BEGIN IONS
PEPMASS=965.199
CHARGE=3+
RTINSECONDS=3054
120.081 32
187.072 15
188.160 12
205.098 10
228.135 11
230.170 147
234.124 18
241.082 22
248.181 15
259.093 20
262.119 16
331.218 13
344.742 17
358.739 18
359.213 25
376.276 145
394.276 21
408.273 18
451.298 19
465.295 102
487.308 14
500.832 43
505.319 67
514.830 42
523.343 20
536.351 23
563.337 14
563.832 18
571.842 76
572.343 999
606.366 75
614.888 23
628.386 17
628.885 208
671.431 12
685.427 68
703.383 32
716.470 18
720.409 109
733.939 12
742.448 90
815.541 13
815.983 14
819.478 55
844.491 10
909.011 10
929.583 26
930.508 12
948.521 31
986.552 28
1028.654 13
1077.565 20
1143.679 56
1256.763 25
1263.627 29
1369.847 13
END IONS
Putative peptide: (tmt)-EK(tmt)VNVDIINFGEEEVNTEK(tmt)
Probability correct: 99%
Alternatives: none
Modified residues: a TMT 6/10/11-plex tag on the N-terminus, a TMT 6/10/11-plex tag on K2 and a TMT 6/10/11-plex tag on K19; Calculated monoisotopic mass: 2892.5689 Da; Matched intensity: 89%; Bond coverage: 18 of 18; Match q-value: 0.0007; Protein's organism: Mus musculus; Precursor neutral mass: 2892.575 Da
Peak labels: [(120.08, "imm(F)"), (187.07, "int. GE"), (205.10, "int. FG"), (228.14, "int. IN"), (230.17, "tag ion"), (234.12, "int. NF-CO"), (241.08, "int. EE-H2O"), (259.09, "int. EE"), (262.12, "int. NF"), (331.22, "a1"), (358.74, "b2²⁺"), (359.21, "b1"), (376.28, "y1"), (408.27, "b3²⁺"), (465.30, "b4²⁺"), (487.31, "y2-H2O"), (505.32, "y2"), (514.83, "b5²⁺"), (563.34, "b6-H2O²⁺"), (563.83, "b6-NH3²⁺"), (572.34, "b6²⁺"), (606.37, "y3"), (628.89, "b7²⁺"), (685.43, "b8²⁺"), (703.38, "y4-NH3"), (716.47, "b2"), (720.41, "y4"), (733.94, "b9-NH3²⁺"), (742.45, "b9²⁺"), (815.54, "b3"), (815.98, "b10²⁺"), (819.48, "y5"), (844.49, "b11²⁺"), (909.01, "b12²⁺"), (929.58, "b4"), (930.51, "y6-H2O"), (948.52, "y6"), (1028.65, "b5"), (1077.57, "y7"), (1143.68, "b6"), (1256.76, "b7"), (1263.63, "y9"), (1369.85, "b8")]

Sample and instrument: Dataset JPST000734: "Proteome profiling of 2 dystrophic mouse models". The biological material was derived from Mus musculus. Recorded for this sample: strain: C57BL/6 background; material: tibialis anterior muscle; health: mixed: healthy and Duchenne muscular dystrophy models; multiplexed genotypes: wild type, mdx, mdx52 (3 mice each); fraction: IEF fraction 29. Protease used: trypsin. Measured on Q Exactive (HCD).